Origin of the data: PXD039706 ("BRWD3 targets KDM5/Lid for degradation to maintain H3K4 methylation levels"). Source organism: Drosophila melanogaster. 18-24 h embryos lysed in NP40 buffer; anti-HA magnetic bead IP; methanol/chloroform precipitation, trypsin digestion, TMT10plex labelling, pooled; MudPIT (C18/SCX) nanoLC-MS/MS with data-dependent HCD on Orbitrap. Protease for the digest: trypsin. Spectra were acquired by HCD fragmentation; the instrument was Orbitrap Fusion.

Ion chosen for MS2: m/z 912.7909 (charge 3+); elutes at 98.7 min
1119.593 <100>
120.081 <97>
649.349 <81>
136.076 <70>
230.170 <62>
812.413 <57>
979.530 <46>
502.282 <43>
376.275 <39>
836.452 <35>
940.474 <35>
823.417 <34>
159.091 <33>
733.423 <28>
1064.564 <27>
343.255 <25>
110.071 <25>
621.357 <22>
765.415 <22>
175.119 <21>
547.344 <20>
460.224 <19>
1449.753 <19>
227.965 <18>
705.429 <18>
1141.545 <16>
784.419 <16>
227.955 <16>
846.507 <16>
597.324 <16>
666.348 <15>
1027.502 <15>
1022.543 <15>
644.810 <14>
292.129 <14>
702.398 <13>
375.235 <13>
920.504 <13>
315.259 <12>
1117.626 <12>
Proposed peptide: (+229.16)-GSQFYQSNFSELPSWNFLLSR
P(correct): 0.99
Lower-ranked matches: none in contention
PTMs: a TMT 6/10/11-plex tag on the N-terminus
Molecular formula: C124[13C]4H183N30[15N]O36
Calculated mass: 2735.3547 Da
Bonds covered: 10 of 20
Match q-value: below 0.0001
Neutral mass: 2735.351 Da
Order taken from the database: G1-Q3, F9-L12, S14-L18, L19-S20
Fragment annotation:
120.081	imm F
136.076	imm Y
159.091	imm W
175.119	y1
230.170	whole tag
292.129	int(YQ)
375.235	y3
502.282	b3
621.357	a4
649.349	b4
784.419	a5
812.413	b5
940.474	b6
1022.543	y8
1027.502	b7
1119.593	y9
1141.545	b8